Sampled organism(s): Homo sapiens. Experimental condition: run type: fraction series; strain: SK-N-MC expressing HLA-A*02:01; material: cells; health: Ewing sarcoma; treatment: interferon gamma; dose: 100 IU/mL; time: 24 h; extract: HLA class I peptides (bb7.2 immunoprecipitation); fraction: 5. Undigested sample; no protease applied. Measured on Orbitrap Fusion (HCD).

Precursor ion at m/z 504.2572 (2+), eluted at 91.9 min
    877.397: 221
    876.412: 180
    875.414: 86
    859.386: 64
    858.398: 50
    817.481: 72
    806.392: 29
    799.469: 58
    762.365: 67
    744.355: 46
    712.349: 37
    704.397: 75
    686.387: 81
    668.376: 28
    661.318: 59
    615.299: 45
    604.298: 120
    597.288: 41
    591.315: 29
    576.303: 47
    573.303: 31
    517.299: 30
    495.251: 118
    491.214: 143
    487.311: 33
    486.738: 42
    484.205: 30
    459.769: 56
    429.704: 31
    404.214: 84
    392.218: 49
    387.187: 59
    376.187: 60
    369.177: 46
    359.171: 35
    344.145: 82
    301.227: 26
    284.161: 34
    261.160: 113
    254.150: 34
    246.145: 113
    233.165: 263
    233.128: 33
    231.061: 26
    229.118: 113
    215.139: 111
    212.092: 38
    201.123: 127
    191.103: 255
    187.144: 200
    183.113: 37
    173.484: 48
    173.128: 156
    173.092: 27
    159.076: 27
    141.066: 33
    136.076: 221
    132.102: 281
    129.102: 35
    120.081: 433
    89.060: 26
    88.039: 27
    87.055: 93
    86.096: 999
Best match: FLDDLGTNL
P(correct): 0.99
Modified residues: none
Elemental formula: C45H70N10O16
Calculated mass: 1006.4971 Da
Error: +2.7 ppm
Intensity explained: 60%
Backbone bonds with an ion: 7 of 8
From protein: Acyl-CoA dehydrogenase family member 10 (ACAD10, Q6JQN1)
Taxon: Homo sapiens
Assigned peaks:
imm L/I	86.096
imm F	120.081
y1	132.102
a2	233.165
b8	876.412
b4	491.214
b5	604.298
precursor-H2O^2	495.251
y2	246.145
b2	261.160
y2-NH3	229.118
imm N	87.055
y4	404.214
internal LDD	344.145
b7	762.365
b8-NH3	859.386
b3	376.187
b6	661.318
y4-NH3	387.187
b8-H2O	858.398
a5	576.303
b7-H2O	744.355
y6-NH3	615.299
internal GT-H2O	141.066
y5	517.299
internal GT	159.076
imm D	88.039
internal DD	231.061
Probably mixed in: SLIDADPYL [z=2] - b2 201.123, y3 392.218, b7 712.349, y7 806.392, b8 875.414